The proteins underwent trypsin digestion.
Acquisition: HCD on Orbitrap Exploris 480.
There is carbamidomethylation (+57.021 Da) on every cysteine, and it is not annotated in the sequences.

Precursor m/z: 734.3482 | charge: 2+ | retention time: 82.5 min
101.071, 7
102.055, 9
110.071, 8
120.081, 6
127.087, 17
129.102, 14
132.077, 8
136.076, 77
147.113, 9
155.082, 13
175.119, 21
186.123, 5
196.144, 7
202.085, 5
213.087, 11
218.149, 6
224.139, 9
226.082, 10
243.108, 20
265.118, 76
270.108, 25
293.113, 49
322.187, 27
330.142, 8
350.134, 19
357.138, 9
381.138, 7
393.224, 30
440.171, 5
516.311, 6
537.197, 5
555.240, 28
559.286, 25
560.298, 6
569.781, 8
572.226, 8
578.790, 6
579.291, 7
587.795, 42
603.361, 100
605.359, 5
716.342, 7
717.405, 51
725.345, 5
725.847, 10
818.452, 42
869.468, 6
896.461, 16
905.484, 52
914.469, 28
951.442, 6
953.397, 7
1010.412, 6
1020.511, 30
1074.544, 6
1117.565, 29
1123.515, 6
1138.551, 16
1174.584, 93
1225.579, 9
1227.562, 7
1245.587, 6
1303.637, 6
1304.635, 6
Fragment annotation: E immonium 102.06 | F immonium 120.08 | internal-GP-CO 127.09 | Y immonium 136.08 | internal-GP 155.08 | y1 175.12 | internal-PD 213.09 | a2 265.12 | internal-GPD 270.11 | b2 293.11 | y2 322.19 | b3 350.13 | internal-GPDS 357.14 | y3 393.22 | y10++ 559.29 | y11-H2O++ 578.79 | y11-H2O++ iso1 579.29 | y11++ 587.80 | y5 603.36 | y6 717.41 | y7 818.45 | y8 905.48 | y9 1020.51 | y10 1117.57 | y11 1174.58 | y12 1303.64 | y12 iso1 1304.64
Putative peptide: YEGPDSTNPLAFR at M+1
Assignment confidence: strong
Modified residues: none; Calculated mass: 1465.6838 Da; Neutral mass: 1466.682 Da (M+1 peak); Order taken from the database: P9-L10